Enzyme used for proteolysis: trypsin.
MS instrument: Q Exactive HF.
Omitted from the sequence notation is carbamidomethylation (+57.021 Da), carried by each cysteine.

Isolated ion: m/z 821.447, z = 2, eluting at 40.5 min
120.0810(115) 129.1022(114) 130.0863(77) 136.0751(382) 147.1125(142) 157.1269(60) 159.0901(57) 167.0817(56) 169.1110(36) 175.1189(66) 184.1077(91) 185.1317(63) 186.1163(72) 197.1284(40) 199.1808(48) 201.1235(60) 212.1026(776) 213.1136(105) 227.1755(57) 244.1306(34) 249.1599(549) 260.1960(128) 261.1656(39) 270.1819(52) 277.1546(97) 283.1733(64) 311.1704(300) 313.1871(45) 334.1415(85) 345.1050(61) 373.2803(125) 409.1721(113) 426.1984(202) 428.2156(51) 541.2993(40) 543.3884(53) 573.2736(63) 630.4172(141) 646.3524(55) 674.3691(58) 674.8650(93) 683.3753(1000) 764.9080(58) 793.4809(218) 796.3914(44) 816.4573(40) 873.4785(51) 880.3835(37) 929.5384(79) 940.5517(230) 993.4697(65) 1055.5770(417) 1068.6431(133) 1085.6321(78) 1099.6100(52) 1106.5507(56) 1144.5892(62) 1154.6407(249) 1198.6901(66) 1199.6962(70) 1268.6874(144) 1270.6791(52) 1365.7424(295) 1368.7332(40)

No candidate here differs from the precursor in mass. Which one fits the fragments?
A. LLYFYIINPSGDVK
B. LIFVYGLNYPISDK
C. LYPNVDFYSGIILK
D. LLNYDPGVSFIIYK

C, LYPNVDFYSGIILK. In terms of matched b and y ions, the counts are 3 for A, 3 for B, 14 for C and 4 for D.

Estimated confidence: 0.99
Assignments:
147.11 → y(1)
260.20 → y(2)
373.28 → y(3)
543.39 → y(5)
630.42 → y(6)
793.48 → y(7)
940.55 → y(8)
1055.58 → y(9)
1154.64 → y(10)
1268.69 → y(11)
1365.74 → y(12)
683.38 → y(12)++
764.91 → y(13)++
277.15 → b(2)
129.10 → y(1)-H2O
130.09 → y(1)-NH3
674.37 → y(12)-H2O++
674.87 → y(12)-NH3++
249.16 → a(2)
184.11 → internal-PN-CO
199.18 → internal-II-CO
212.10 → internal-PN
227.18 → internal-II
311.17 → internal-PNV
426.20 → internal-PNVD
120.08 → imm F
136.08 → imm Y